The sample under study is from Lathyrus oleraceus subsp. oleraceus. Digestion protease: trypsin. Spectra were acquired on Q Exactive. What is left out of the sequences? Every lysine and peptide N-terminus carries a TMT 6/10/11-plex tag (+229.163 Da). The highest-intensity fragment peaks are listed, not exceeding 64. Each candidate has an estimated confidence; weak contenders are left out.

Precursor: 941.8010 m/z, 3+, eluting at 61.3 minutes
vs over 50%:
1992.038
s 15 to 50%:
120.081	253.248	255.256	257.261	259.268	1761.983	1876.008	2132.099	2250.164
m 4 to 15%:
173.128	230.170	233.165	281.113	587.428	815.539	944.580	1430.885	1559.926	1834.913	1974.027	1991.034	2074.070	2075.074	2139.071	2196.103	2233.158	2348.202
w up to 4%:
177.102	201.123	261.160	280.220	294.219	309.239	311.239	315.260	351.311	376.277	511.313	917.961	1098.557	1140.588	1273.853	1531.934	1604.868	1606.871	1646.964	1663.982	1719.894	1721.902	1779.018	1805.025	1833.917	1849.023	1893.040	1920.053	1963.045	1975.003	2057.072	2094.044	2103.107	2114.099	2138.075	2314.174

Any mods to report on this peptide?
Yes, the peptide bears oxidation on M12.

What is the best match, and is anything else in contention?
  KVEEKEESDDDM(ox)GFSLFD [99%]

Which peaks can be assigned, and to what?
[(281.113, "y2+ +FD"), (587.428, "b1+ +K"), (294.219, "b1++"), (815.539, "b3+ +VE"), (944.580, "b4+ +E"), (1430.885, "b6+ +KE"), (1559.926, "b7+ +E"), (1646.964, "b8+ +S"), (1761.983, "b9+ +D"), (1992.038, "b11+ +DD"), (2139.071, "b12+ +M(ox)"), (2196.103, "b13+ +G"), (1098.557, "b13++"), (1974.027, "b11-H2O+"), (1975.003, "b11-NH3+"), (2075.074, "b12-CH4SO+"), (2132.099, "b13-CH4SO+"), (1531.934, "a7+"), (173.128, "int. SL-CO"), (201.123, "int. SL"), (233.165, "int. LF-CO"), (261.160, "int. LF"), (120.081, "Imm-F"), (230.170, "whole tag")]

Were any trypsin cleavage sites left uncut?
The chain stayed uncut after K1 and K5, which makes 2.

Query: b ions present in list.
b1, b3, b4, b6, b7, b8, b9, b11, b12 and b13.

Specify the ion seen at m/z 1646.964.
m/z: 1646.964 | Ion: b8+ | Description: the first 8 residues (KVEEKEES), charge 1+